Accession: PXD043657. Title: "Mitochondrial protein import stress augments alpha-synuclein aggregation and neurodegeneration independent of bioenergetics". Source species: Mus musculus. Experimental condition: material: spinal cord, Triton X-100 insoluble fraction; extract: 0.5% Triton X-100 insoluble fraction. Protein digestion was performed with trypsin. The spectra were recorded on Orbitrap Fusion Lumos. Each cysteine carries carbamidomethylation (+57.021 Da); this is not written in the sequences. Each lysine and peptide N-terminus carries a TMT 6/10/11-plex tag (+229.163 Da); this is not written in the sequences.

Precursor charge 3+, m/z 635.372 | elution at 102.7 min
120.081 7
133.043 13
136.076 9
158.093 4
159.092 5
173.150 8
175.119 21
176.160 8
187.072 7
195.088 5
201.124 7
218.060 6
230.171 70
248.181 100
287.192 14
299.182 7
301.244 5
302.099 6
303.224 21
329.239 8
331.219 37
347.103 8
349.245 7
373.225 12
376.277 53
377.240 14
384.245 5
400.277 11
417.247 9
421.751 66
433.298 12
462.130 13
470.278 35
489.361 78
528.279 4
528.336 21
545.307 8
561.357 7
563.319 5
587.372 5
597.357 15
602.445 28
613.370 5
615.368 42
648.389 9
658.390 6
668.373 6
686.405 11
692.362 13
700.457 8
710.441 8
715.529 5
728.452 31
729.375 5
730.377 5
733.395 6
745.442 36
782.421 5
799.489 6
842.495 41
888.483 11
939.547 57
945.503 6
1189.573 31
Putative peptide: VAQSLCGEDLIIK - firm
Cleavages seen: 11 of 12; Measured neutral mass: 1903.094 Da
Ions assigned: y2 at 489.361, cleaved tag at 230.171, y1 at 376.277, b4 at 615.368, b5 at 728.452, b9 at 1189.573, y3 at 602.445, b3 at 528.336, b4-H2O at 597.357, internal-CGED at 462.130, immonium C(cam) at 133.043, b6 at 888.483, b2 at 400.277, b1 at 329.239, a5 at 700.457, b5-H2O at 710.441, internal-CGE at 347.103, internal-GED at 302.099, b7 at 945.503, a4 at 587.372, y4 at 715.529, a1 at 301.244